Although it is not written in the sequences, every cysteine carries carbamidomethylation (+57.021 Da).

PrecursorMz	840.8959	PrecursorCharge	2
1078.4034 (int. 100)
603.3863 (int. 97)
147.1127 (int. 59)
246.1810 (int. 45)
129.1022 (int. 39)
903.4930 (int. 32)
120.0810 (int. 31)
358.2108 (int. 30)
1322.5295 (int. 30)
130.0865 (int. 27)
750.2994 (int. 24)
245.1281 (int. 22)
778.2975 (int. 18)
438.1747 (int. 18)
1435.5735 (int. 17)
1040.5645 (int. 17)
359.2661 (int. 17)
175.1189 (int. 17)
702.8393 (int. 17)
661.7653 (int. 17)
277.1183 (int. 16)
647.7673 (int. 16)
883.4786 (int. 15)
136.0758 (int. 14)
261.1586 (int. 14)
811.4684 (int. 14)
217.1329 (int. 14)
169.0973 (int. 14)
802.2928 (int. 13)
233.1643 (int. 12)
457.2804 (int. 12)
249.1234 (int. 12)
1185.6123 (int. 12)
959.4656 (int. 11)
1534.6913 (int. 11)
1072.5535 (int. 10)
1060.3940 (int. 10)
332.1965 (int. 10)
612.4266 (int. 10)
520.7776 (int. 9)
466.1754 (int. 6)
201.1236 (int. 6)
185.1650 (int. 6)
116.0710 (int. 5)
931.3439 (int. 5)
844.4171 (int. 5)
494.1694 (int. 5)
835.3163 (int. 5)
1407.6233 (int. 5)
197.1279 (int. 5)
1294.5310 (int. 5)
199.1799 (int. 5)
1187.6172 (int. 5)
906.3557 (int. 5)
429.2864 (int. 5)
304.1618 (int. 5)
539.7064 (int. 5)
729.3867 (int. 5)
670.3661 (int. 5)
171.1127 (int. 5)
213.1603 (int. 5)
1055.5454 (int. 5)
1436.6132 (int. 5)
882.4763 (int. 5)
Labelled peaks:
- 147.1127: y1
- 246.1810: y2
- 359.2661: y3
- 603.3863: y5
- 903.4930: y9
- 520.7776: y10^2
- 1187.6172: y11
- 702.8393: y13^2
- 277.1183: b2
- 494.1694: b4
- 778.2975: b6
- 835.3163: b7
- 906.3557: b8
- 1078.4034: b10
- 539.7064: b10^2
- 1322.5295: b12
- 661.7653: b12^2
- 129.1022: y1-18
- 130.0865: y1-17
- 1060.3940: b10-18
- 249.1234: a2
- 466.1754: a4
- 750.2994: a6
- 1294.5310: a12
- 185.1650: LV-28 internal
- 213.1603: LV internal
- 217.1329: PF-28 internal
- 233.1643: FL-28 internal
- 245.1281: PF internal
- 261.1586: FL internal
- 358.2108: PFL internal
- 457.2804: PFLV internal
- 120.0810: imm(F)
Sequences that fit:
- FEGCFHGAGDPFLVK (very strong)
Mods: only the fixed ones
Formula: C78H109N19O21S
Monoisotopic mass: 1679.7766 Da
Intensity explained: 72%
Bond coverage: 10 of 14
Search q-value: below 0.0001
Protein: Glutamate-1-semialdehyde 2,1-aminomutase (hemL, Q1DFA7)
Position in protein: 140-154

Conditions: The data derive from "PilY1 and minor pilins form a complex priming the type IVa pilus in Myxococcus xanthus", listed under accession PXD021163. Sampled organism(s): Myxococcus xanthus DK 1622. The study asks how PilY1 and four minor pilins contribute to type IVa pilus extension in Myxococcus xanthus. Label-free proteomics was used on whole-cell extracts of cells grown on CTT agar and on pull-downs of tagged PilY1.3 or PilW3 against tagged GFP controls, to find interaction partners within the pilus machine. Experimental condition: strain: DK1622 derivative. Peptides were generated by digestion with trypsin. Mass spectrometer: Q Exactive.